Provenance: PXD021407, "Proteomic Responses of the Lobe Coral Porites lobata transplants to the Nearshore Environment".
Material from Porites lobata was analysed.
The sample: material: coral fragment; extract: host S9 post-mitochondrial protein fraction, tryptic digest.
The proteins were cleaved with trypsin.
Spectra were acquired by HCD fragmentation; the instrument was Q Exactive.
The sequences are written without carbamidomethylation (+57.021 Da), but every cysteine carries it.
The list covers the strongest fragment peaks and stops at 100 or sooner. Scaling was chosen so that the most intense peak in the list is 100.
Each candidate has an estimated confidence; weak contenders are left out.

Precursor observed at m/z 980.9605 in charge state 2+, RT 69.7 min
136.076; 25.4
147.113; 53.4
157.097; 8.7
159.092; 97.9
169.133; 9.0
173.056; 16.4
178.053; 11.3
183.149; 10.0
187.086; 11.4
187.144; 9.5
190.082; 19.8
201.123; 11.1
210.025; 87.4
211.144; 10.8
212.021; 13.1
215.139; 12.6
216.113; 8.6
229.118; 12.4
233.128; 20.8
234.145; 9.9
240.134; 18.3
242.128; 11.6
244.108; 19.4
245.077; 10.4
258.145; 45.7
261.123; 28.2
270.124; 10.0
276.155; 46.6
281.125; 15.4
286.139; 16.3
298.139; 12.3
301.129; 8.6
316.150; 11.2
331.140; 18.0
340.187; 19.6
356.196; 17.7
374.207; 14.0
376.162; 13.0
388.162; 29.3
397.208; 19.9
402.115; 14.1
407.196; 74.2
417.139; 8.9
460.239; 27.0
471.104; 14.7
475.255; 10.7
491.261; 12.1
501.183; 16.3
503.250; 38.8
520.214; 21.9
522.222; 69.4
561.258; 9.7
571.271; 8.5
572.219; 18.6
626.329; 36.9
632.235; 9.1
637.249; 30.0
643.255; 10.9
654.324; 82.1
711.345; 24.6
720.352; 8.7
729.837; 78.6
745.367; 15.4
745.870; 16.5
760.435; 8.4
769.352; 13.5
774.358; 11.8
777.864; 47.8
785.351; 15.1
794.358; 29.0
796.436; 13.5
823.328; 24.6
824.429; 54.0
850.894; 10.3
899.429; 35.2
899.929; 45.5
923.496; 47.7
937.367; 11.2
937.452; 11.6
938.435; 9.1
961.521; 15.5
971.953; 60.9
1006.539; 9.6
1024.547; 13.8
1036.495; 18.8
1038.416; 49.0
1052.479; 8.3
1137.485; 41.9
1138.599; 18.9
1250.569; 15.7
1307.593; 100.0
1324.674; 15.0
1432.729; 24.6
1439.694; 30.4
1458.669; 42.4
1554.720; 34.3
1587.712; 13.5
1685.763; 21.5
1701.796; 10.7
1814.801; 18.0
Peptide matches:
1) YPIEHGIVTNWEDMEK [tentative]
2) YPIEHGIVTNWDEMEK [doubtful]
Measured neutral mass: 1959.906 Da
Identified fragments, assuming the first: Y immonium (136.08) | y1 (147.11) | W immonium (159.09) | internal PI-CO (183.15) | internal VT (201.12) | internal PI (211.14) | a2 (233.13) | internal ED (245.08) | y2-H2O (258.15) | b2 (261.12) | y2 (276.16) | internal NW (301.13) | internal PIE (340.19) | b3-H2O (356.20) | b3 (374.21) | y3 (407.20) | a4 (475.26) | b4 (503.25) | y4 (522.22) | b12-H2O²⁺ (711.35) | b12²⁺ (720.35) | y12²⁺ (729.84) | b13-NH3²⁺ (769.35) | b13²⁺ (777.86) | y13-H2O²⁺ (785.35) | y13²⁺ (794.36) | y14²⁺ (850.89) | y15²⁺ (899.43) | y15²⁺ iso1 (899.93) | prec-H2O²⁺ (971.95) | b12 (1439.69) | y12 (1458.67) | b13 (1554.72) | y13 (1587.71) | b14 (1685.76) | b15 (1814.80)